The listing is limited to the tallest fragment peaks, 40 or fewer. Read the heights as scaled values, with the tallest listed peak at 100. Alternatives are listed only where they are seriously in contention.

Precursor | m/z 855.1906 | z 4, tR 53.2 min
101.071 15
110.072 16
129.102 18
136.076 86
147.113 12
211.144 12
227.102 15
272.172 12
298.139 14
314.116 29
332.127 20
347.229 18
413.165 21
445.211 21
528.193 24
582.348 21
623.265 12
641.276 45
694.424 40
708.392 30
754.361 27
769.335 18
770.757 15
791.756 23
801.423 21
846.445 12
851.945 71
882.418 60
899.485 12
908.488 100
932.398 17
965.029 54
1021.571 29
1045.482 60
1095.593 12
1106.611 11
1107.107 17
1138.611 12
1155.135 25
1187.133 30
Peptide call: LPEADDIQYPSM(ox)LLLTADHDDRVVPLHSLK 98%
Modified residues: oxidation on M12; Error: +1.4 ppm; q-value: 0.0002; Protein: Prolyl endopeptidase (PREP, P48147); Residues: 622-651; Measured neutral mass: 3416.733 Da; Residues the ladder does not order: L1-P2, E3-D6, S11-M12, A17-D18, H19-D20, D21-V24, P25-H27, S28-L29
Assigned peaks:
- y(1) +K, 147.113
- y(3) +SL, 347.229
- y(6) +PLH, 694.424
- y(10)^2, 582.348
- y(12)^2 +HD, 708.392
- y(14)^2 +AD, 801.423
- y(15)^2 +T, 851.945
- y(16)^2 +L, 908.488
- y(17)^2 +L, 965.029
- y(18)^2 +L, 1021.571
- y(20)^2 +SM(ox), 1138.611
- y(21)^2 +P, 1187.133
- y(21)^3, 791.756
- b(2) +LP, 211.144
- b(6), 641.276
- b(7) +I, 754.361
- b(8) +Q, 882.418
- b(9) +Y, 1045.482
- y(1)-18, 129.102
- y(16)-18^2, 899.485
- y(20)-64^2, 1106.611
- y(21)-64^2, 1155.135
- b(6)-18, 623.265
- PE internal, 227.102
- PEA internal, 298.139
- PSM(ox)-18 internal, 314.116
- PSM(ox) internal, 332.127
- PEAD internal, 413.165
- PSM(ox)L internal, 445.211
- PEADD internal, 528.193
- imm(Q), 101.071
- imm(H), 110.072
- imm(Y), 136.076
- y(20)-64^2 iso1, 1107.107

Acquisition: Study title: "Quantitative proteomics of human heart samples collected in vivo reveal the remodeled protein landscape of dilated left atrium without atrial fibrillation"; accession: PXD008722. In terms of species, the sample is from Homo sapiens. The peptides result from digestion with trypsin. Instrument and fragmentation method: Q Exactive, HCD.